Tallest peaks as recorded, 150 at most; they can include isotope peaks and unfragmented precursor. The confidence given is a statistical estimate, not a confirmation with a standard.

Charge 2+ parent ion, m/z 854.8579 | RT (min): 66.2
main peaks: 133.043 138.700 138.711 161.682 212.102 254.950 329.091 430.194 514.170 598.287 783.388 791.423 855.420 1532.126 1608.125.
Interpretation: EGC[+57.0215]NAAC[+57.0215]YGKPAPNEA - weak
Observed mass: 1707.701 Da
Peak annotations:
m/z 430.194: y4+
m/z 598.287: y6+
m/z 783.388: y8+
m/z 329.091: b3-H2O+
m/z 514.170: b5-H2O+
m/z 212.102: int PN
m/z 133.043: immonium C(cam)

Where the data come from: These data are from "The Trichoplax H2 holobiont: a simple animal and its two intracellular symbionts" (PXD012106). The sample was sourced from Trichoplax sp. H2. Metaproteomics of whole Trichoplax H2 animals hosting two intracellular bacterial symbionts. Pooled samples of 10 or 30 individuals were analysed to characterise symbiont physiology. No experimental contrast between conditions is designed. Sample conditions: material: whole animals. The protease here was trypsin. Spectra were recorded on Q Exactive using HCD fragmentation.